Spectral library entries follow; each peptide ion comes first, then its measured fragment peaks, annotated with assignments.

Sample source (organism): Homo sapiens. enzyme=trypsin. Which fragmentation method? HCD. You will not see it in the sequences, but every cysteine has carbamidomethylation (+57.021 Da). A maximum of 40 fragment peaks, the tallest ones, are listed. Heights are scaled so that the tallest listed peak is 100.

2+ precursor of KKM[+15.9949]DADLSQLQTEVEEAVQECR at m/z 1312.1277
mz: 1280.618, int: 100
mz: 1280.117, int: 28 "precursor-CH4SO^2+"
mz: 1806.828, int: 23 "y_15 isotope"
mz: 592.249, int: 21 "y_4"
mz: 1478.656, int: 21 "y_12 isotope"
mz: 1349.595, int: 21 "y_11"
mz: 335.148, int: 20 "y_2"
mz: 1591.740, int: 20 "y_13 isotope"
mz: 1477.653, int: 19 "y_12"
mz: 762.353, int: 18 "y_6"
mz: 1271.611, int: 18
mz: 1805.826, int: 17 "y_15"
mz: 641.323, int: 17 "b_6-CH4SO"
mz: 1919.912, int: 17 "y_16 isotope"
mz: 1590.737, int: 17 "y_13"
mz: 1020.438, int: 16 "y_8"
mz: 891.396, int: 15 "y_7"
mz: 705.321, int: 14 "b_6"
mz: 1248.553, int: 13 "y_10"
mz: 754.407, int: 13 "b_7-CH4SO"
mz: 1119.504, int: 13 "y_9"
mz: 691.317, int: 12 "y_5"
mz: 1719.797, int: 12 "y_14 isotope"
mz: 519.258, int: 12 "b_4"
mz: 1918.909, int: 10 "y_16"
mz: 1303.610, int: 10 "precursor-NH3^2+"
mz: 464.190, int: 9 "y_3"
mz: 257.196, int: 9 "b_2"
mz: 1082.581, int: 9 "b_10-CH4SO"
mz: 455.259, int: 9 "b_4-CH4SO"
mz: 1216.573, int: 8
mz: 175.118, int: 8 "y_1"
mz: 969.497, int: 8 "b_9-CH4SO"
mz: 129.102, int: 8
mz: 818.405, int: 8 "b_7"
mz: 1718.796, int: 7 "y_14"
mz: 1460.635, int: 7 "y_12-NH3"
mz: 841.441, int: 7 "b_8-CH4SO"
mz: 526.296, int: 6 "b_5-CH4SO"
mz: 1210.639, int: 6 "b_11-CH4SO"
Probability: 99%